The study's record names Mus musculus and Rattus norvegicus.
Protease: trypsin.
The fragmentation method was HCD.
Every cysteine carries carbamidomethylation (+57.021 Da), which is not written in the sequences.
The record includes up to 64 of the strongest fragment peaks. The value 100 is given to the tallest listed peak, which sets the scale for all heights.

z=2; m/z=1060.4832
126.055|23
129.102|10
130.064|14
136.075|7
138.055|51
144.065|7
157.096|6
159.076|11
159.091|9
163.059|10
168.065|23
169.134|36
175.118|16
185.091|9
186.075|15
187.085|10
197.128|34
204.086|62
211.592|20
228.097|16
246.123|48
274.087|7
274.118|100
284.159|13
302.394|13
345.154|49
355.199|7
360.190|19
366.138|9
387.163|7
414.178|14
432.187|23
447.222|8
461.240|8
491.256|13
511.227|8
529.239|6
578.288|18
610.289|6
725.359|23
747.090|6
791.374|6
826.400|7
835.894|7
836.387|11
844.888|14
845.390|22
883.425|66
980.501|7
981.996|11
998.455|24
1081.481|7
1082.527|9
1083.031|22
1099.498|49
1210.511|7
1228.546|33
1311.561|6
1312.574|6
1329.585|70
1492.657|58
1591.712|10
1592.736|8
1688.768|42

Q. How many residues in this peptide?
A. A total of 19 residues.

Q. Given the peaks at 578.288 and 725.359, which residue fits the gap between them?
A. The gap comes to 147.071. The residue that fits is phenylalanine (F), residue mass 147.068.

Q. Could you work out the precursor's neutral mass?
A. 2118.952 Da; that is (m/z − 1.00728) times 2.

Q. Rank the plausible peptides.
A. SWASPVYTETDGTFSSTQR
Confidence: 0.99

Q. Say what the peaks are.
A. imm. Y (136.075), int SP-28 (157.096), int AS (159.076), imm. W (159.091), int PV-28 (169.134), y1 (175.118), int SP (185.091), int PV (197.128), a2 (246.123), b2 (274.118), int SPV (284.159), b3 (345.154), int ASPV (355.199), int PVY (360.190), b4-18 (414.178), b4 (432.187), int SPVY (447.222), int PVYT (461.240), y4 (491.256), b5-18 (511.227), b5 (529.239), y5 (578.288), y6 (725.359), b7 (791.374), y7 (826.400), y15^2+ (844.888), y15^2+ 13C (845.390), y8 (883.425), y9 (998.455), y10-18 (1081.481), y10 (1099.498), y11 (1228.546), y12-17 (1312.574), y12 (1329.585), y13 (1492.657), y14 (1591.712), y14 13C (1592.736), y15 (1688.768)

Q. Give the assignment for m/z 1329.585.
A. The peak at m/z 1329.585 is y12: the last 12 residues (TETDGTFSSTQR), charge 1+.

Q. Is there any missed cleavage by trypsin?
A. Missed sites: 0.

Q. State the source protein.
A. LIM domain only 7 (Lmo7, A0AAQ4VMW3, Mus musculus), residues 290 to 308.

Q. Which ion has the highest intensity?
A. The peak at m/z 274.118 is the ion b2, which here means the first 2 residues (SW), charge 1+.